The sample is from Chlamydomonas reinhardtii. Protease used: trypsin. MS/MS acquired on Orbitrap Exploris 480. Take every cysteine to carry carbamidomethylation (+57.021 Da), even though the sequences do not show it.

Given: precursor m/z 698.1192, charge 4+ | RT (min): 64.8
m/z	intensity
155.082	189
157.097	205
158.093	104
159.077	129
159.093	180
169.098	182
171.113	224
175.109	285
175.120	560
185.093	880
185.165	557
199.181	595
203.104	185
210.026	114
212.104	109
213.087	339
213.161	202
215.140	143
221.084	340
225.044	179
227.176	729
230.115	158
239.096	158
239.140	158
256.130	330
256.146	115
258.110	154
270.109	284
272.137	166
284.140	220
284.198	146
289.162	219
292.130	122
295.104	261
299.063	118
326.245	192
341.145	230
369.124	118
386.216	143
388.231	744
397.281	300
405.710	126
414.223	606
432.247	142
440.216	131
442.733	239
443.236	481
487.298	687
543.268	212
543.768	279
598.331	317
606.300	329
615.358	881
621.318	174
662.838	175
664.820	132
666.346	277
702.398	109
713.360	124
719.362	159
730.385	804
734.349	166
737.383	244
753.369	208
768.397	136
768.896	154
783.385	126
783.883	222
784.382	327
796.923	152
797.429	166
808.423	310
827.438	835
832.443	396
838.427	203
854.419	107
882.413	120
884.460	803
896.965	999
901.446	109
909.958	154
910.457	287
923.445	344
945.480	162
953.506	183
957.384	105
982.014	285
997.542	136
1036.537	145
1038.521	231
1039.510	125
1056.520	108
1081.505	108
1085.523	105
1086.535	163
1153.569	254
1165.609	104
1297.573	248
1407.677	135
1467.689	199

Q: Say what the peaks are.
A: int GP = 155.082, y1-NH3 = 158.093, int VA = 171.113, y1 = 175.120, int PD-CO = 185.093, int LV-CO = 185.165, a2 = 199.181, int QT-H2O = 212.104, int PD = 213.087, int LV = 213.161, b2 = 227.176, int QT = 230.115, int GAE = 258.110, int GPD = 270.109, y2-NH3 = 272.137, int LVA = 284.198, y2 = 289.162, b3 = 326.245, int PDQ = 341.145, y3 = 388.231, b4 = 397.281, y7-NH3(2+) = 405.710, y7(2+) = 414.223, int PDQV = 440.216, y8(2+) = 442.733, y4 = 487.298, y5-NH3 = 598.331, y5 = 615.358, y6-NH3 = 713.360, y6 = 730.385, b22(3+) = 768.397, b15(2+) = 796.923, b15(2+)+i = 797.429, y7 = 827.438, b16(2+) = 832.443, y8 = 884.460, b17(2+) = 896.965, b18(2+) = 953.506, b19(2+) = 982.014, y9 = 997.542

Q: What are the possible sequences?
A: LLVAVSEVHRDQTSGAELGPDQVVNR
Reliability: confident

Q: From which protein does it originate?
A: Peptidase S9 prolyl oligopeptidase catalytic domain-containing protein (CHLRE_10g423300v5, A0A2K3D9C0), residues 196 to 221.